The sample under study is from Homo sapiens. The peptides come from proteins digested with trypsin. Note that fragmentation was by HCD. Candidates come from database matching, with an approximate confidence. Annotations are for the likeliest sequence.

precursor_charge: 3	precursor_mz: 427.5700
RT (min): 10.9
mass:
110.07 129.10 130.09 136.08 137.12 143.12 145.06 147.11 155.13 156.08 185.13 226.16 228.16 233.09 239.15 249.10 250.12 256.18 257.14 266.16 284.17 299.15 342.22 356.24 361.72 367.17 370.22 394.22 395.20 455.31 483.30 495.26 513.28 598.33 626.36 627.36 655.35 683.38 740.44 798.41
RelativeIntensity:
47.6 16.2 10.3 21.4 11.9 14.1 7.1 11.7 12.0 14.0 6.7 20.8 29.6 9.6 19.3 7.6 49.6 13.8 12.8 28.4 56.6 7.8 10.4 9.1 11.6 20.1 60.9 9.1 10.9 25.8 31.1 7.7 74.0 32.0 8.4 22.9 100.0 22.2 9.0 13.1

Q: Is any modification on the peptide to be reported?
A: Yes, the peptide bears deamidation on N5.

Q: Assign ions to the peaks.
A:
110.07	H immonium
129.10	y1-H2O
130.09	y1-NH3
147.11	y1
239.15	b2-NH3
256.18	b2
257.14	y4²⁺
266.16	y2-H2O
284.17	y2
342.22	a3
367.17	internal TQH
370.22	b3
394.22	y3-H2O
395.20	y3-NH3
455.31	a4
483.30	b4
495.26	y4-H2O
513.28	y4
598.33	b5
626.36	y5
627.36	a6
655.35	b6
683.38	y6
798.41	y7

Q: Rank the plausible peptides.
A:
1) VRNIN(+0.98)GITQHK - probable

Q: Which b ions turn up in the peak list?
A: b2, b3, b4, b5 and b6.

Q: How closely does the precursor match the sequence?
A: With a calculated m/z of 427.5738, the error comes to -9.0 ppm.